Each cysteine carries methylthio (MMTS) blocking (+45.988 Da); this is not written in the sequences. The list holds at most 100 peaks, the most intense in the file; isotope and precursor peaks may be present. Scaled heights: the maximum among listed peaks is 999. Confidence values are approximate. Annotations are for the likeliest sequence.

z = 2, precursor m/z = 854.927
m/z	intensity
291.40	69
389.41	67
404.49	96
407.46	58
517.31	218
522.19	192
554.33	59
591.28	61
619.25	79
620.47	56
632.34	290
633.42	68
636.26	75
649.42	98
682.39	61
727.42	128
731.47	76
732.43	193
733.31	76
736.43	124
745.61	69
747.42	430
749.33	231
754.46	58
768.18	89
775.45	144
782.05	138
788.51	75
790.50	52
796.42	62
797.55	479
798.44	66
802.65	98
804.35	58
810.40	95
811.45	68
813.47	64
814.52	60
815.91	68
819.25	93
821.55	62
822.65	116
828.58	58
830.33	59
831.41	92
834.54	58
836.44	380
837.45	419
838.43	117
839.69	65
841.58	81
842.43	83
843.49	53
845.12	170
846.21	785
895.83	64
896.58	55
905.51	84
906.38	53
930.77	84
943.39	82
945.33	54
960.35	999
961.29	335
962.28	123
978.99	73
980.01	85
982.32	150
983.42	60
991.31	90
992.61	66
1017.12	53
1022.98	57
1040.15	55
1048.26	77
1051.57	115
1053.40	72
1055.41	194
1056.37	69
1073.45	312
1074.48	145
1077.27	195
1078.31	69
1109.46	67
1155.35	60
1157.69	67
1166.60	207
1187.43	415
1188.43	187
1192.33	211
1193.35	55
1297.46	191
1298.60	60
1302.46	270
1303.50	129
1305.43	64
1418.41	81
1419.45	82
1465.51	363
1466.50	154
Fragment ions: y5 = 517.31, y6 = 632.34, y7 = 747.42, y9 = 960.35, y10 = 1073.45, y11 = 1187.43, y12 = 1302.46, y13 = 1465.51, y14 2+ = 797.55, b4 = 522.19, b5 = 636.26, b6 = 749.33, b9 = 1077.27, b10 = 1192.33, b11 = 1305.43, b12 = 1418.41, y9-NH3 = 943.39, y10-H2O = 1055.41, b5-NH3 = 619.25, b8-NH3 = 945.33, y6 isotope = 633.42, y9 isotope = 961.29, y10 isotope = 1074.48, b9 isotope = 1078.31, y11 isotope = 1188.43, b10 isotope = 1193.35, y12 isotope = 1303.50, b12 isotope = 1419.45, y13 isotope = 1466.50
First choice: DKYDNINVDDILGSK
Assignment confidence: confident
Modifications: none
Chemical formula: C73H117N19O28
Monoisotopic mass: 1707.8315 Da
Explained intensity: 47%
Bonds covered: 11 of 14
Precursor neutral mass: 1707.839 Da
Specificity: one end was not made by the enzyme
Residues whose order the peaks leave open: N7-V8, G13-K15

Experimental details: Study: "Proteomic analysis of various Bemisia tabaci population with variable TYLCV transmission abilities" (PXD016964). Species of origin: Bemisia tabaci. Sample details: material: whole adult insects; medium: cotton seedlings. The peptides come from proteins digested with trypsin. Recorded on LTQ Orbitrap Velos. Low-resolution MS/MS; allow 0.5 m/z on fragment masses.